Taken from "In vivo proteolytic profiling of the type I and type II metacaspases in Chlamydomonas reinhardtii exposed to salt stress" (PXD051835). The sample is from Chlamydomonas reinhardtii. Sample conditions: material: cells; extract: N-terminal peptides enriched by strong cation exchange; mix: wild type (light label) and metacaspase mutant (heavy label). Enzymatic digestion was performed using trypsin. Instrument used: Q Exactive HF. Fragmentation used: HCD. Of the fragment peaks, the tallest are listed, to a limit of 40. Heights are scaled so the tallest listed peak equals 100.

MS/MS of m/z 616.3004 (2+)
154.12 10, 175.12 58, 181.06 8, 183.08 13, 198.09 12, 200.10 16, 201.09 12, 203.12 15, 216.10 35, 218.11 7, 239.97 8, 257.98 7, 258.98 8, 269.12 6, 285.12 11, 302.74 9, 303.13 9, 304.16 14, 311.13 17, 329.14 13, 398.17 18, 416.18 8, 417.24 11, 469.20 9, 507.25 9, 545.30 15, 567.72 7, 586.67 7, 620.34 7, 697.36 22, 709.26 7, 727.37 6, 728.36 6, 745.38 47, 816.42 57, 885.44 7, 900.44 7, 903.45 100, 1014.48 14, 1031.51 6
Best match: [Acetyl]-ASQSAEAQIER (near certain)
Modified residues: acetylation on the N-terminus
Chemical formula: C49H82N16O21
Calculated mass: 1230.5840 Da
Mass error: +1.8 ppm
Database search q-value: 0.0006
From protein: Homologous-pairing protein 2 homolog (CHLRE_06g284400v5, A8J273)
Species: Chlamydomonas reinhardtii
Observed mass: 1230.586 Da
Order taken from the database: A1-S2, E6-A7
Fragment annotation:
154.12 10 n/a, 175.12 58 y1, 181.06 8 n/a, 183.08 13 b2-H2O, 198.09 12 int SQ-H2O, 200.10 16 int AQ, 201.09 12 b2, 203.12 15 n/a, 216.10 35 int SQ, 218.11 7 n/a, 239.97 8 n/a, 257.98 7 n/a, 258.98 8 n/a, 269.12 6 n/a, 285.12 11 int SQS-H2O, 302.74 9 n/a, 303.13 9 int SQS, 304.16 14 y2, 311.13 17 b3-H2O, 329.14 13 b3, 398.17 18 b4-H2O, 416.18 8 b4, 417.24 11 y3, 469.20 9 b5-H2O, 507.25 9 y9-H2O++, 545.30 15 y4, 567.72 7 n/a, 586.67 7 n/a, 620.34 7 n/a, 697.36 22 n/a, 709.26 7 n/a, 727.37 6 y6-H2O, 728.36 6 y6-NH3, 745.38 47 y6, 816.42 57 y7, 885.44 7 y8-H2O, 900.44 7 n/a, 903.45 100 y8, 1014.48 14 y9-NH3, 1031.51 6 y9